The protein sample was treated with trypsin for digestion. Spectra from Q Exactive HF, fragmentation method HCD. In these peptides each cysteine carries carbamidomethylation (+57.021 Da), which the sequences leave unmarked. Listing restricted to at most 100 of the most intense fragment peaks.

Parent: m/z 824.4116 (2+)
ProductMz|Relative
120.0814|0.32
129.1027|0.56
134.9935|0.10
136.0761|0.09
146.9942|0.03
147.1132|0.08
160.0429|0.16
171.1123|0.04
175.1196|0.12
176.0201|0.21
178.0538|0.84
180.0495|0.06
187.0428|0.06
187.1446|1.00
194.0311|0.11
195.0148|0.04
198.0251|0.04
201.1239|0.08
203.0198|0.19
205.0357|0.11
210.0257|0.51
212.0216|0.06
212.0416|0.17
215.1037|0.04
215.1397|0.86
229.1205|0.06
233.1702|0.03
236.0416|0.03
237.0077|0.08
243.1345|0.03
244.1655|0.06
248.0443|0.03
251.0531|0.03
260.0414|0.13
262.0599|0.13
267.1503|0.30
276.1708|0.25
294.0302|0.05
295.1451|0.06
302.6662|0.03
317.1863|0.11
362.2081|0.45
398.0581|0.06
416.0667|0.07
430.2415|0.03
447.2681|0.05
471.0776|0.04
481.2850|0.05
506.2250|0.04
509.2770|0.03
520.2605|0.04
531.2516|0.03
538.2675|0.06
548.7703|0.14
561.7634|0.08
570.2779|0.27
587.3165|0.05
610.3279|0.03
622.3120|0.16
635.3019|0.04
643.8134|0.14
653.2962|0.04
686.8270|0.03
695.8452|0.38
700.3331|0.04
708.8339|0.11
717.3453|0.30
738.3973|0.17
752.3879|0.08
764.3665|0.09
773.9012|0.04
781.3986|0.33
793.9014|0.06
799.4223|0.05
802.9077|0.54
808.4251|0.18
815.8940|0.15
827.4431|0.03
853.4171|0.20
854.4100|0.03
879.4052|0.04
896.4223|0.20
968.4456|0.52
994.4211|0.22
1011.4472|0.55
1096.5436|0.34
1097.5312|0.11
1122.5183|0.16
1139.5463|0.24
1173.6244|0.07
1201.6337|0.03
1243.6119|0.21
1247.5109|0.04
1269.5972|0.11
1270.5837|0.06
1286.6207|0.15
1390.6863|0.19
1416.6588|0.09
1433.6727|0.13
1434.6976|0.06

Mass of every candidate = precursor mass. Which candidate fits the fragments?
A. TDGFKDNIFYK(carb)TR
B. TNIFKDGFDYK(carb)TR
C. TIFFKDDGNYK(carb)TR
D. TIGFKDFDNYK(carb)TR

TIFFKDDGNYK(carb)TR (C).

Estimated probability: 90%
Ion assignments: [(120.0814, "immonium F"), (136.0761, "immonium Y"), (175.1196, "y1"), (187.1446, "a2"), (215.1397, "b2"), (267.1503, "int. FF-CO"), (276.1708, "y2"), (295.1451, "int. FF"), (362.2081, "b3"), (430.2415, "y3-NH3"), (447.2681, "y3"), (481.2850, "a4"), (506.2250, "y8++"), (509.2770, "b4"), (538.2675, "int. FFKD"), (561.7634, "y9-NH3++"), (570.2779, "y9++"), (610.3279, "y4"), (635.3019, "y10-NH3++"), (643.8134, "y10++"), (686.8270, "b11++"), (708.8339, "y11-NH3++"), (717.3453, "y11++"), (752.3879, "b6"), (764.3665, "y6-NH3"), (773.9012, "y12++"), (781.3986, "y6"), (815.8940, "precursor-NH3++"), (879.4052, "y7-NH3"), (896.4223, "y7"), (994.4211, "y8-NH3"), (1011.4472, "y8"), (1122.5183, "y9-NH3"), (1139.5463, "y9"), (1269.5972, "y10-NH3"), (1286.6207, "y10"), (1416.6588, "y11-NH3"), (1433.6727, "y11")]